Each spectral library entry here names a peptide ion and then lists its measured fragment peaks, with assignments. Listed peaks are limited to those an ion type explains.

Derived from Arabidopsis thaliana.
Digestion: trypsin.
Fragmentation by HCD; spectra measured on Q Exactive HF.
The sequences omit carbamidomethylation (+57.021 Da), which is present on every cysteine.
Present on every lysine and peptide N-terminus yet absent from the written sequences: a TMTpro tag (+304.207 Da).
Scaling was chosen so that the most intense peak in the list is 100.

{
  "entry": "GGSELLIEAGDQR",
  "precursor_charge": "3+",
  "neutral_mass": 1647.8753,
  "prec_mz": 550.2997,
  "ions": [[102.055, 14, "Imm-E"], [158.092, 6, "y1-NH3"], [175.119, 33, "y1"], [215.139, 7, "int(EL-CO)"], [243.134, 7, "int(EL)"], [286.151, 10, "y2-NH3"], [303.177, 81, "y2"], [305.213, 8, "tag ion"], [419.257, 6, "b2"], [475.225, 14, "y4"], [488.279, 6, "b3-H2O"], [506.289, 12, "b3"], [546.263, 29, "y5"], [607.334, 24, "a4"], [635.332, 100, "b4"], [657.295, 6, "y6-H2O"], [675.305, 39, "y6"], [720.418, 18, "a5"], [748.415, 78, "b5"], [788.387, 29, "y7"], [861.498, 26, "b6"], [901.473, 8, "y8"]]
}
Certainty: confident, 99%

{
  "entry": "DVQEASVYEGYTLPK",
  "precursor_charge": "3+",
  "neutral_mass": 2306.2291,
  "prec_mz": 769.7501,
  "ions": [[102.055, 5, "Imm-E"], [136.076, 38, "Imm-Y"], [247.108, 5, "int(YT-H2O)"], [265.118, 7, "int(YT)"], [274.690, 6, "y2^2"], [293.113, 12, "int(YE)"], [304.129, 8, "int(GYT-H2O)"], [305.214, 6, "tag ion"], [322.140, 4, "int(GYT)"], [350.135, 8, "int(YEG)"], [420.241, 11, "b1"], [451.320, 19, "y1"], [519.310, 14, "b2"], [548.373, 100, "y2"], [647.368, 23, "b3"], [661.457, 8, "y3"], [762.505, 5, "y4"], [776.410, 14, "b4"], [847.447, 13, "b5"], [916.469, 29, "b6-H2O"], [934.479, 18, "b6"], [1005.552, 2, "a7"], [1015.537, 12, "b7-H2O"], [1033.548, 11, "b7"], [1196.613, 3, "b8"]]
}
Certainty: confident, 99%

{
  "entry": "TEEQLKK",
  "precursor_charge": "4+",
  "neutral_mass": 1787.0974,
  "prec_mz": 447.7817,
  "ions": [[101.071, 13, "Imm-Q"], [102.056, 35, "Imm-E"], [305.214, 63, "tag ion"], [406.262, 26, "b1"], [442.315, 28, "y2^2"], [451.320, 100, "y1"], [498.857, 13, "y3^2"], [535.305, 38, "b2"], [664.348, 19, "b3"], [792.405, 10, "b4"]]
}
Certainty: confident, 99%